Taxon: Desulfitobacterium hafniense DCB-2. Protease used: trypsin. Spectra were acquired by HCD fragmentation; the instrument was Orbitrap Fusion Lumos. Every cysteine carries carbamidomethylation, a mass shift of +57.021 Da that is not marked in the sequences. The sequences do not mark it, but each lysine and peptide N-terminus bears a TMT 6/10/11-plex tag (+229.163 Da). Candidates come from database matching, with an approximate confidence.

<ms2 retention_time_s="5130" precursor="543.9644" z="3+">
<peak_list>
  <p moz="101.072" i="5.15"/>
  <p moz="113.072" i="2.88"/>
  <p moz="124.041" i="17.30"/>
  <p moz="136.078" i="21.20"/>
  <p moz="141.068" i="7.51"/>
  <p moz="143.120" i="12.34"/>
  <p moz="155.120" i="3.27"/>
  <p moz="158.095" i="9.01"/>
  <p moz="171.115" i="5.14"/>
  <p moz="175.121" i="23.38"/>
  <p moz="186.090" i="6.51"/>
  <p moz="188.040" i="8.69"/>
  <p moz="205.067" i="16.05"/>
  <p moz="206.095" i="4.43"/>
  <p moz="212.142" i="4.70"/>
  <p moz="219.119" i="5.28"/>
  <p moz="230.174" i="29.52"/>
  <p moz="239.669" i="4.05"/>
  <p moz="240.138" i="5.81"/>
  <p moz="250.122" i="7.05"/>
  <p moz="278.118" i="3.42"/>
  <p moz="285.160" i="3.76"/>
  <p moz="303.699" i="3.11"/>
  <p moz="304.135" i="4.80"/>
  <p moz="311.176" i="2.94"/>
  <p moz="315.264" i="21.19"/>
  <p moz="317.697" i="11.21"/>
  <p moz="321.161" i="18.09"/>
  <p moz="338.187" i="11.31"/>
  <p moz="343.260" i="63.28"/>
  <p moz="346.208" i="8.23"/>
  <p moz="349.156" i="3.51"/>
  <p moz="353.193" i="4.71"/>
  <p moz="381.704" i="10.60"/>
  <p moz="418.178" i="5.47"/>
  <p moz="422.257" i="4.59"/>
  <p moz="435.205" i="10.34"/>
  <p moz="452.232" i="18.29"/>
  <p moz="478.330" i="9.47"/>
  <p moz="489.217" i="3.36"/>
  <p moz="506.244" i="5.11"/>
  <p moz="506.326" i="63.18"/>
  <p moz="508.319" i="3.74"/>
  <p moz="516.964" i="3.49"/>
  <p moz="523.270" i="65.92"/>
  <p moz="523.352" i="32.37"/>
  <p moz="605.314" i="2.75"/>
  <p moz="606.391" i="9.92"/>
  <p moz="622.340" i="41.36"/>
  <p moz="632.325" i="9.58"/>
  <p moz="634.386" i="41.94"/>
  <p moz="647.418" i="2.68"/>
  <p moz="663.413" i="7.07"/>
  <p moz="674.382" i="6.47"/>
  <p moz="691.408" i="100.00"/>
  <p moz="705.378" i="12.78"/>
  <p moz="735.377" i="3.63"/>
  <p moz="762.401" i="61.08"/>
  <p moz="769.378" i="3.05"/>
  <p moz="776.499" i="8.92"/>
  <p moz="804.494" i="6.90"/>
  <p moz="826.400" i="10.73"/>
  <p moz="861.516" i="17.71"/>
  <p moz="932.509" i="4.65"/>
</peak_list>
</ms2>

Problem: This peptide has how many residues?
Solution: The peptide is 12 residues long.

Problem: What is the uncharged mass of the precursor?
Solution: 1628.871 Da = 3 × (m/z − 1.00728).

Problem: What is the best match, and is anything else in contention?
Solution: LYQGIGM(ox)VANYR - confident

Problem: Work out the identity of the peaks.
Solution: 101.07 -> Q immonium, 136.08 -> Y immonium, 143.12 -> internal GI-CO, 158.10 -> y1-NH3, 171.12 -> internal GI, 175.12 -> y1, 186.09 -> internal QG, 205.07 -> internal GM(ox), 230.17 -> tag ion, 250.12 -> internal NY-CO, 278.12 -> internal NY, 285.16 -> internal VAN, 304.14 -> internal GM(ox)V, 315.26 -> a1, 321.16 -> y2-NH3, 338.19 -> y2, 343.26 -> b1, 349.16 -> internal YQG, 435.21 -> y3-NH3, 452.23 -> y3, 478.33 -> a2, 506.24 -> y4-NH3, 506.33 -> b2, 523.27 -> y4, 605.31 -> y5-NH3, 606.39 -> a3, 622.34 -> y5, 634.39 -> b3, 663.41 -> a4, 674.38 -> b4-NH3, 691.41 -> b4, 705.38 -> y6-CH4SO, 762.40 -> y7-CH4SO, 769.38 -> y6, 776.50 -> a5, 804.49 -> b5, 826.40 -> y7, 861.52 -> b6, 932.51 -> y9-CH4SO

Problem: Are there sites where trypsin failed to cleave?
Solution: Count: 0.

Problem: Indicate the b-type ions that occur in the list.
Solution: b1, b2, b3, b4, b5 and b6.